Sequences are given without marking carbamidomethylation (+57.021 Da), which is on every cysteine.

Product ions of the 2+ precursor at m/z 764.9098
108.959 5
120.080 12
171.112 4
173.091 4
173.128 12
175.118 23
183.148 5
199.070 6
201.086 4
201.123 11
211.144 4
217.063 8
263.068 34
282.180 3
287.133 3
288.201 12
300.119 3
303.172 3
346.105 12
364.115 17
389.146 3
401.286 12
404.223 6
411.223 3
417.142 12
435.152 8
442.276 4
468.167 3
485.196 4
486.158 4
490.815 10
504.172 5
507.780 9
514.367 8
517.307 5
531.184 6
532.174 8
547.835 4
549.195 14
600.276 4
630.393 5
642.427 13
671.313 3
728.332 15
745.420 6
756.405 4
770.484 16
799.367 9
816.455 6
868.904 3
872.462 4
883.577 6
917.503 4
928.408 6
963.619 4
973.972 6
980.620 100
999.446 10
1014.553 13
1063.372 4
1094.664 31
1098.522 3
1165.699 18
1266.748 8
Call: unidentified
Observed mass: 1527.805 Da

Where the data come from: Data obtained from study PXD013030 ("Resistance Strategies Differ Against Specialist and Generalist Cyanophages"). Experimental condition: organism: Synechococcus; treatment: cyanophage infection. For digestion, trypsin was used. Measured on Q Exactive (HCD).